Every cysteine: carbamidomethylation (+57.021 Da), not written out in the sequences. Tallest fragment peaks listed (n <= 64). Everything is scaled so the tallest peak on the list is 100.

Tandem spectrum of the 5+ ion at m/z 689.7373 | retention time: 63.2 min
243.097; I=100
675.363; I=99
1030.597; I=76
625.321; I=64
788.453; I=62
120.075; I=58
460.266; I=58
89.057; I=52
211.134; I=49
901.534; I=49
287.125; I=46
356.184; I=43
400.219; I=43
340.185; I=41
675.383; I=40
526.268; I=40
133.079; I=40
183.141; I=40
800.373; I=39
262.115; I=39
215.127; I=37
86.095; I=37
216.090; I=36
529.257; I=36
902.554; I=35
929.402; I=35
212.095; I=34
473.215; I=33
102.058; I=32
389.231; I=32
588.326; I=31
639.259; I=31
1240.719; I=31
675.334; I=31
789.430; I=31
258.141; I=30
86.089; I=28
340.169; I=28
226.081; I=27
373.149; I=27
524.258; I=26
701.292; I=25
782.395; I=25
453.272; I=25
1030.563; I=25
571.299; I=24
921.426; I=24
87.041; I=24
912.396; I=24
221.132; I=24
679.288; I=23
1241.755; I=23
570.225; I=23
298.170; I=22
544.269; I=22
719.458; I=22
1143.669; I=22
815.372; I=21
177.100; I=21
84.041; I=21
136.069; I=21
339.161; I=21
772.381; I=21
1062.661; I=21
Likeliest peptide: NQLTSVGDEGGFAPNFNNNVEPLEIISQAIEK (confidence 90%)
Modifications: none; Chemical formula: C150H234N40O53; Theoretical neutral mass: 3443.6845 Da; Cleavages seen: 8 of 31; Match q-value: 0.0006; From protein: Enolase (eno, Q9ZMS6); Protein positions: 197-228; Protein's organism: Helicobacter pylori; Precursor neutral mass: 3443.650 Da; Stretches of unproven order: N1-S5, V6-E21, Q28-K32
Annotation: y6 = 675.363 | b6-H2O = 625.321 | y7 = 788.453 | y8 = 901.534 | ISQA internal = 400.219 | EPL internal = 340.185 | b5-H2O = 526.268 | GGF internal = 262.115 | imm(L/I) = 86.095 | PNFN internal = 473.215 | y5 = 588.326 | y11 = 1240.719 | y2-H2O = 258.141 | b2-NH3 = 226.081 | PLEI internal = 453.272 | y9 = 1030.563 | y5-NH3 = 571.299 | b5 = 544.269 | y10 = 1143.669 | b3-NH3 = 339.161

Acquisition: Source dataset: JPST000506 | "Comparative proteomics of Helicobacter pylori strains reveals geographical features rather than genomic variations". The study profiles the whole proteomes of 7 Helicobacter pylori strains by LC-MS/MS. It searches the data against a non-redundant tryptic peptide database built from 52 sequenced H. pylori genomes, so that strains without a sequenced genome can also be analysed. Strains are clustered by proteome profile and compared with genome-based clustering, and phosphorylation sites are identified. The sample: organism: Helicobacter pylori. Proteins were proteolysed with trypsin.